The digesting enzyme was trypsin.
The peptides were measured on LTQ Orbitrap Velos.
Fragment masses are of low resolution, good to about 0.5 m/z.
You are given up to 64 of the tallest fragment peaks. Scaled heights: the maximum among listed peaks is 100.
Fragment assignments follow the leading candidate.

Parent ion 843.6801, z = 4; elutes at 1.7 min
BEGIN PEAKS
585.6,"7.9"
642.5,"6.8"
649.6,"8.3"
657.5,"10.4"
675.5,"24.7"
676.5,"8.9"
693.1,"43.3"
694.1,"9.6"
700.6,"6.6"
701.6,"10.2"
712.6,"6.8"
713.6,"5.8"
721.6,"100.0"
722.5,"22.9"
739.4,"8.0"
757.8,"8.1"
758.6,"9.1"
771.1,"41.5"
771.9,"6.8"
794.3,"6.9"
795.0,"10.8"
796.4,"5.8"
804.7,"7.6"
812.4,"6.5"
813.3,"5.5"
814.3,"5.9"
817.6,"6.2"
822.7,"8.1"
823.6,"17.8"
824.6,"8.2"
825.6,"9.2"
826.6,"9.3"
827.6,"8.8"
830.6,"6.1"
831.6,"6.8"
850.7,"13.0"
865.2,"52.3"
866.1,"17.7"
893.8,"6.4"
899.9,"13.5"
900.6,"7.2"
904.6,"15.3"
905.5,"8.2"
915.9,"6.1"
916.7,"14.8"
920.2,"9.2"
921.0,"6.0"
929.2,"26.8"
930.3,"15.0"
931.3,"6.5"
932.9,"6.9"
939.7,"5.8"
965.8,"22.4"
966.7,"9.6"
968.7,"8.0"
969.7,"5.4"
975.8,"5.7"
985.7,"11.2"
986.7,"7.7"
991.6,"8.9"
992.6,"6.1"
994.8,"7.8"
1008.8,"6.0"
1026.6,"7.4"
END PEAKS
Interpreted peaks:
ion	m/z
y8	812.4
y13(2+)	693.1
y14(2+) +G	721.6
y15(2+) +V	771.1
y17(2+) +GM	865.2
y18(2+) +Q	929.2
b6	675.5
b8 +TQ	904.6
b9 +S	991.6
b16(2+)	850.7
b18(2+) +MV	965.8
b6+i	676.5
b8+i	905.5
b9+i	992.6
Match: FSLVEVTQSPSLLLQGMVGSQM(ox)PIAVSHGEGR as its M+1 isotope
Estimated probability: 0.85
Modified residues: oxidation on M22; Share of listed intensity explained: 47%; Bond coverage: 10 of 31; Observed mass: 3370.691 Da (M+1 peak); Residues whose order the peaks leave open: F1-V6, T7-Q8, P10-L14, S20-I24, A25-R32